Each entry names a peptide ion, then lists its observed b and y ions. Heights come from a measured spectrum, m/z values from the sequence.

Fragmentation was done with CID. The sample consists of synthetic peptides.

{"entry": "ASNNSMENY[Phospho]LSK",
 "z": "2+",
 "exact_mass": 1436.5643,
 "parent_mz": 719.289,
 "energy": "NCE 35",
 "m_z": [605.235,640.255,704.302,964.385,1051.417,683.771,833.344,590.259,1165.459,1291.466,387.162,1204.434,347.229,526.212,234.145,848.320,474.194,1091.350,734.277,583.233,417.176,1279.502,273.119],
 "intensity": [100,88,56,40,38,25,23,21,14,14,13,13,10,9,8,8,7,7,6,3,2,2,1],
 "annotation": ["b6","y10++","y5","y7","y8","y11++","y6","y4","y9","b11","b4","b10","y3","y8++","y2","b8","b5","b9","b7","y9++","y6++","y10","b3"]}

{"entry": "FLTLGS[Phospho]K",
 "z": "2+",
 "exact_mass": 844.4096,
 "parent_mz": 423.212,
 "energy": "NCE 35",
 "m_z": [585.264,261.160,362.207,484.217,371.133,475.292,698.348,699.311,147.113,314.111],
 "intensity": [100,54,10,9,8,3,3,2,1,1],
 "annotation": ["y5","b2","b3","y4","y3","b4","y6","b6","y1","y2"]}

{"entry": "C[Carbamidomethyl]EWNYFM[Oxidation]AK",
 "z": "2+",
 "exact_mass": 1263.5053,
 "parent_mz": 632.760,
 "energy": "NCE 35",
 "m_z": [975.439,789.360,512.254,290.081,675.317,476.160,753.266,365.185,590.203,488.223,1047.370,218.150,900.334,1118.407,1104.482],
 "intensity": [100,60,48,34,32,29,19,14,12,6,6,5,5,5,2],
 "annotation": ["y7","y6","y4","b2","y5","b3","b5","y3","b4","y7++","b7","y2","b6","b8","y8"]}

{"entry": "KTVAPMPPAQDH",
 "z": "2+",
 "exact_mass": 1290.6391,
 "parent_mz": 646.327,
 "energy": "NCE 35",
 "m_z": [628.349,892.398,664.305,1163.551,893.491,1136.577,400.255,963.435,582.279,1062.504,568.792,1021.550,567.252,822.454,446.703,482.221,531.755,795.345,271.104,329.218,399.162,470.199,497.308,725.401,511.279,230.150,314.678,363.204,398.176,411.731,447.249],
 "intensity": [100,81,59,32,29,25,20,18,10,10,9,9,7,7,6,6,5,5,4,4,4,4,4,4,3,2,2,2,2,2,2],
 "annotation": ["b6","y8","y6","y11","b9","b11","b4","y9","y11++","y10","b11++","b10","y5","b8","y8++","y9++","y10++","y7","y2","b3","y3","y4","b5","b7","b10++","b2","b6++","b7++","y7++","b8++","b9++"]}

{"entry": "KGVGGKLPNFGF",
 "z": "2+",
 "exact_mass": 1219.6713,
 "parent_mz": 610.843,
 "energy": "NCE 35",
 "m_z": [499.793,1092.584,581.272,640.414,528.303,936.494,527.330,694.356,851.510,1035.562,879.472,399.235,426.259,370.176,468.751,285.192,342.214,518.285,546.795,737.467,822.451,484.219,998.578,223.108,369.237,411.729,1055.600,186.124,264.169,440.240],
 "intensity": [100,99,98,82,69,69,37,32,31,23,22,20,15,14,13,12,12,9,8,8,8,7,6,5,5,5,5,3,3,3],
 "annotation": ["b10++","y11","y5","b7","b11++","y9","b6","y6","b9","y10","y8","b5","b9++","y3","y9++","b3","b4","y10++","y11++","b8","y7","y4","b10","y2","b8++","y7++","b11","b2","b6++","y8++"]}

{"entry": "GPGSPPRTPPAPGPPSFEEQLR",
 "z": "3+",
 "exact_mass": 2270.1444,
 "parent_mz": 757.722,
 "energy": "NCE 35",
 "m_z": [987.016,628.817,1015.532,551.780,1005.500,1059.042,1169.606,1102.553,508.270,633.833,938.489,585.307,1256.627,299.135,1159.574,1030.532,556.796,580.291,674.347,725.875,503.254,545.304,649.342,682.359,750.389,799.410,821.415,908.447,416.262,811.912,889.963,928.452,1049.024],
 "intensity": [100,78,57,33,12,11,11,10,8,8,8,7,7,5,5,4,3,3,3,3,2,2,2,2,2,2,2,2,1,1,1,1,1],
 "annotation": ["y18++","y11++","b11","y9++","y8","y20++","b13","y9","b11++","b14++","y17++","b13++","y11","b4","y10","y19++","b12++","y10++","y5","b16++","y8++","y4","b7","b15++","b8","b17++","y6","y7","y3","y15++","y16++","b19++","b21++"]}

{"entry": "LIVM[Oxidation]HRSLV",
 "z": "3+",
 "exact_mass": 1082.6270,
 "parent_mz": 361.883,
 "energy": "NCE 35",
 "m_z": [429.237,485.779,483.781,227.175,379.703,427.239,474.303,611.362,118.086],
 "intensity": [100,40,13,12,3,2,2,2,1],
 "annotation": ["y7++","y8++","b8++","b2","y6++","b7++","y4","y5","y1"]}

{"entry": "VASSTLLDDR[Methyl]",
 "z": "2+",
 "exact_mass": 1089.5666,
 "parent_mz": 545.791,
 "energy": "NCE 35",
 "m_z": [532.273,920.468,419.188,645.357,304.162,746.404,460.738,833.436,559.309,672.393,189.135,446.225,787.420,496.256,171.113,258.145,902.447,417.222,991.505,345.177,323.182],
 "intensity": [100,93,64,57,33,32,26,23,22,22,21,21,18,17,15,13,13,10,9,7,2],
 "annotation": ["y4","y8","y3","y5","y2","y6","y8++","y7","b6","b7","y1","b5","b8","y9++","b2","b3","b9","y7++","y9","b4","y5++"]}

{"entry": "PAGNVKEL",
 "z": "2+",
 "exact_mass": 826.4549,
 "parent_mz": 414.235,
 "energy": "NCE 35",
 "m_z": [659.372,348.687,340.162,567.325,439.230,730.409,169.097,389.239,696.367,261.145,488.308,132.102,226.119,602.351,284.166,365.708],
 "intensity": [100,99,96,60,56,47,32,22,15,11,10,8,7,7,6,1],
 "annotation": ["y6","b7++","b4","b6","b5","y7","b2","y3","b7","y2","y4","y1","b3","y5","b6++","y7++"]}

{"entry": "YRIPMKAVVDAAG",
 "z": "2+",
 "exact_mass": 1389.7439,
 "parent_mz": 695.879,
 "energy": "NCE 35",
 "m_z": [587.326,622.845,658.363,959.549,661.349,433.256,789.444,320.172,860.481,529.813,1058.618,480.278,614.348,602.314,958.503,530.309,861.450,432.209,730.409,1071.587,430.744,479.755,531.277,431.229,1173.645,333.140,365.708,395.226,536.297],
 "intensity": [100,74,72,48,40,36,31,28,27,26,24,18,18,17,13,11,11,6,6,6,5,5,5,4,4,2,2,2,1],
 "annotation": ["b10++","b11++","b12++","b8","b5","b3","b6","b2","b7","b9++","b9","b8++","y12++","y7","y10","b4","y9","y5","y8","y11","b7++","y10++","y6","y9++","b10","y4","y8++","b6++","y11++"]}